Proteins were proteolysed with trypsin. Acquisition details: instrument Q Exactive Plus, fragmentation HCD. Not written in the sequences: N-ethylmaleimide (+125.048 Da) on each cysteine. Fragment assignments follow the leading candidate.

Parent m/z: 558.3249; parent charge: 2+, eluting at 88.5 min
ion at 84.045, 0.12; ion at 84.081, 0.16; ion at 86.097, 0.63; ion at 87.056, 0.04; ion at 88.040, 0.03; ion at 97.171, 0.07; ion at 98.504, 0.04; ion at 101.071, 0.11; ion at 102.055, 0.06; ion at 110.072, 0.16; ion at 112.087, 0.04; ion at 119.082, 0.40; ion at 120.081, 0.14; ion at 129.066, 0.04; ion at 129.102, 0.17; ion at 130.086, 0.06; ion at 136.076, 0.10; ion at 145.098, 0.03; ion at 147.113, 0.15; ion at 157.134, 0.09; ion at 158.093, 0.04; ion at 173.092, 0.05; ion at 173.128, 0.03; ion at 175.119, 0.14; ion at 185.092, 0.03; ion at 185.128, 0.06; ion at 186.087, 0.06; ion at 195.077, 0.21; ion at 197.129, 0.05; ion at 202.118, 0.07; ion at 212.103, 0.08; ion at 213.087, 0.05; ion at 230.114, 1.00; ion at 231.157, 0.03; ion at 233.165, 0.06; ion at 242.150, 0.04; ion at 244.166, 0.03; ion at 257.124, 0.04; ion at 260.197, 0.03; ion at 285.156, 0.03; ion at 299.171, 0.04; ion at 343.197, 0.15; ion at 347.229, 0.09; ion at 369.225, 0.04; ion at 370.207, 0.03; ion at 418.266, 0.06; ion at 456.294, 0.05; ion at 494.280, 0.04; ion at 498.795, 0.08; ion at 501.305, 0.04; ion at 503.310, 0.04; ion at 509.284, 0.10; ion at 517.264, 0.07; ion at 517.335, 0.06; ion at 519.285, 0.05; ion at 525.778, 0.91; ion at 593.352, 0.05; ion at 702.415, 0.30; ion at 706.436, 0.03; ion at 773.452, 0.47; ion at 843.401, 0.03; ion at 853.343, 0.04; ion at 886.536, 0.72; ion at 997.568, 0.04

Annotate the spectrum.
147.113 [y1 +K] | 260.197 [y2 +L] | 347.229 [y3 +S] | 418.266 [y4 +A] | 517.335 [y5 +V] | 702.415 [y7 +GQ] | 773.452 [y8 +A] | 886.536 [y9 +L] | 230.114 [b2 +TQ] | 343.197 [b3 +L] | 129.102 [y1-H2O] | 130.086 [y1-NH3] | 997.568 [y10-NH3] | 498.795 [y10-H2O++] | 212.103 [b2-H2O] | 213.087 [b2-NH3] | 202.118 [a2] | 129.066 [int AG] | 157.134 [int LA-CO] | 158.093 [int GQ-CO] | 185.128 [int LA] | 186.087 [int GQ] | 242.150 [int QL] | 257.124 [int AGQ] | 285.156 [int GQV] | 299.171 [int QVA] | 370.207 [int QLAG] | 84.045 [immonium Q-NH3] | 84.081 [immonium K-NH3] | 86.097 [immonium L/I] | 101.071 [immonium Q]

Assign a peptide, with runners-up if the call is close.
TQLAGQVASLK
Match confidence: 99%